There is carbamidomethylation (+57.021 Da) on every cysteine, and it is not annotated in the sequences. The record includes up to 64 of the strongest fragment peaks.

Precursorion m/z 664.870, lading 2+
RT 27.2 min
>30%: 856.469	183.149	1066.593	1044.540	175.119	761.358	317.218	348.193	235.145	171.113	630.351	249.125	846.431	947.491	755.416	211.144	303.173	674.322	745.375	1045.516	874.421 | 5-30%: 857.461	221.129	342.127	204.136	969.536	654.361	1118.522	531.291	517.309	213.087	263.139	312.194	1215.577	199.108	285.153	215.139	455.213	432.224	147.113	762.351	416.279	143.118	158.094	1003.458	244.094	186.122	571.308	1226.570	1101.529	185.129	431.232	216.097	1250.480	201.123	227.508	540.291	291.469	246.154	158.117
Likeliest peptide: VYPITTHTGIAR, near certain
Calculated monoisotopic mass: 1327.7248 Da; Cleavages seen: 8 of 11; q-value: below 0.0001; Source protein: Universal stress protein Rv2624c (Rv2624c, P9WFD5); Organism: Mycobacterium tuberculosis; Precursor neutral mass: 1327.725 Da; Order not fixed by the main ion series: V1-Y2, T8-I10
Peak assignments:
* 158.094 = y(1)-NH3
* 175.119 = y(1)
* 235.145 = a(2)
* 246.154 = y(2)
* 263.139 = b(2)
* 312.194 = internal PIT
* 517.309 = y(5)
* 654.361 = y(6)
* 755.416 = y(7)
* 856.469 = y(8)
* 969.536 = y(9)
* 1066.593 = y(10)

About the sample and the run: Source organism: Mycobacterium tuberculosis. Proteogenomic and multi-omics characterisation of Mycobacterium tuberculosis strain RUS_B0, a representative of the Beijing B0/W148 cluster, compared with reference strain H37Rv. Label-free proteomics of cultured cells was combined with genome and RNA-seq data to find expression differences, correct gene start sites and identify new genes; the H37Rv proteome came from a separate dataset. Sample details: material: cells; medium: Middlebrook 7H9 with OADC; extract: whole-cell lysate, in-gel trypsin digest. Protease used: trypsin. Measured on Q Exactive.